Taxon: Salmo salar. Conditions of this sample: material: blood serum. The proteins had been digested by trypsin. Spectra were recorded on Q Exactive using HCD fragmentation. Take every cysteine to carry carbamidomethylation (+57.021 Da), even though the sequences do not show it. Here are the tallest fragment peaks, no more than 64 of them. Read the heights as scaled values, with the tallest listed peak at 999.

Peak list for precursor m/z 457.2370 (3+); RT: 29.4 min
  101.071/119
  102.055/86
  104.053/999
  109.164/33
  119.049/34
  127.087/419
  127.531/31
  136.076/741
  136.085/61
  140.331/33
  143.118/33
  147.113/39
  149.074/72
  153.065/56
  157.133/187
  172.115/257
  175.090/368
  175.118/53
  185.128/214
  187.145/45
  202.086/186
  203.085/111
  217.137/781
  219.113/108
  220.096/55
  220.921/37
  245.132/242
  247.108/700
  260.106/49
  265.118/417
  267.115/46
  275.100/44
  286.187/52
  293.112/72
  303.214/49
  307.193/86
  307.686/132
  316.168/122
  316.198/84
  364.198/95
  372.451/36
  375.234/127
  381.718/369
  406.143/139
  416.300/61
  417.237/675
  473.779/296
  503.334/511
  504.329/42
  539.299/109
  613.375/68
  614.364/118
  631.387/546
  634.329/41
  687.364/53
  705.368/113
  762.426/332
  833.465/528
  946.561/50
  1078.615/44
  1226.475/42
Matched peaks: 147.113 (y1+), 303.214 (y2+), 416.300 (y3+), 503.334 (y4+), 631.387 (y5+), 316.198 (y5++), 762.426 (y6+), 381.718 (y6++), 833.465 (y7+), 417.237 (y7++), 473.779 (y8++), 539.299 (y9++), 293.112 (b2+), 286.187 (y2-NH3+), 613.375 (y5-H2O+), 614.364 (y5-NH3+), 307.193 (y5-H2O++), 307.686 (y5-NH3++), 275.100 (b2-H2O+), 406.143 (b3-H2O+), 102.055 (a1+), 265.118 (a2+), 157.133 (IA-CO internal), 175.090 (AM-CO internal), 185.128 (IA internal), 203.085 (AM internal), 217.137 (MI-CO internal), 245.132 (MI internal), 260.106 (MQ internal), 316.168 (MIA internal), 101.071 (immonium Q), 104.053 (immonium M), 136.076 (immonium Y)
Top hit: EYMIAMQSLRK, confident
PTMs: none
Chemical formula: C59H100N16O17S2
Calculated monoisotopic mass: 1368.6894 Da
Matched intensity: 75%
Cleavages seen: 9 of 10
Precursor neutral mass: 1368.689 Da
Residues the ladder does not order: E1-Y2